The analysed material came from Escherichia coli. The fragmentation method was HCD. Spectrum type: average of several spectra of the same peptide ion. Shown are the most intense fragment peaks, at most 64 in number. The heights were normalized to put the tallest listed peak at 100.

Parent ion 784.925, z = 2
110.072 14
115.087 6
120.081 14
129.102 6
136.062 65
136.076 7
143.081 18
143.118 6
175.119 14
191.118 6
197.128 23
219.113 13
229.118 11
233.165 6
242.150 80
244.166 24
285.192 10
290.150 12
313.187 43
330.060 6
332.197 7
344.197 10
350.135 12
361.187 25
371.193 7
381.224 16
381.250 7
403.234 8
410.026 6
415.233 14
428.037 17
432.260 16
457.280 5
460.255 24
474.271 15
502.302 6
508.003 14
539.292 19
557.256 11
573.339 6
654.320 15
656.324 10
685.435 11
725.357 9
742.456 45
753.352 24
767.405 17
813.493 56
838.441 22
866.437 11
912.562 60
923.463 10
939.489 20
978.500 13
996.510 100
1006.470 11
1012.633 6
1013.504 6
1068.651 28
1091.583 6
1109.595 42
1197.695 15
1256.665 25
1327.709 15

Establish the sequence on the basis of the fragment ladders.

The uncharged mass of the precursor at m/z 784.925 (2+) is 1567.835 Da.

Beginning at water plus a proton (19.018), read the y ions from the C-terminus:
y2 244.166: +225.148 = possibly K + P (order not shown)
y3 381.224: +137.058 = H
y5 539.292: +158.068 = possibly A + S, or G + T (order not shown)
y6 654.320: +115.028 = D
y7 767.405: +113.085 = L/I
y8 838.441: +71.036 = A
y9 939.489: +101.048 = T
y10 996.510: +57.021 = G
y11 1109.595: +113.085 = L/I
y12 1256.665: +147.070 = F
y13 1327.709: +71.044 = A
MH+ exceeds the last y ion by 241.13, corresponding to possibly L/I + Q (order not shown)

Here is the b series, read from the N-terminus and starting from a proton (1.007):
b2 143.081: +142.074 = tentatively A + A
b3 242.150: +99.069 = V
b4 313.187: +71.037 = A
b5 460.255: +147.068 = F
b6 573.339: +113.084 = L/I

That gives <gap 142.074>VAFLGTALD<gap 158.068>H<gap 225.148>; these steps do not settle the rest. Any L could be I.

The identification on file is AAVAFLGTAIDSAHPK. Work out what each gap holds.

AA accounts for the 142.074 gap (calc. 142.074).
SA accounts for the 158.068 gap (calc. 158.069).
PK accounts for the 225.148 gap (calc. 225.148).
Total: 1567.836 Da calculated, 1567.835 Da from the precursor.

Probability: 99%
Peak assignments:
- 996.510: y10
- 242.150: b3
- 313.187: b4
- 1109.595: y11
- 1256.665: y12
- 460.255: b5
- 244.166: y2
- 838.441: y8
- 939.489: y9
- 539.292: y5
- 143.081: b2
- 767.405: y7
- 381.224: y3
- 432.260: a5
- 1327.709: y13
- 654.320: y6
- 120.081: imm. F
- 110.072: imm. H
- 219.113: int. AF
- 978.500: y10-H2O
- 229.118: int. ID
- 285.192: a4
- 332.197: int. AFL
- 115.087: a2
- 191.118: int. AF-CO
- 129.102: y1-H2O
- 1091.583: y11-H2O
- 573.339: b6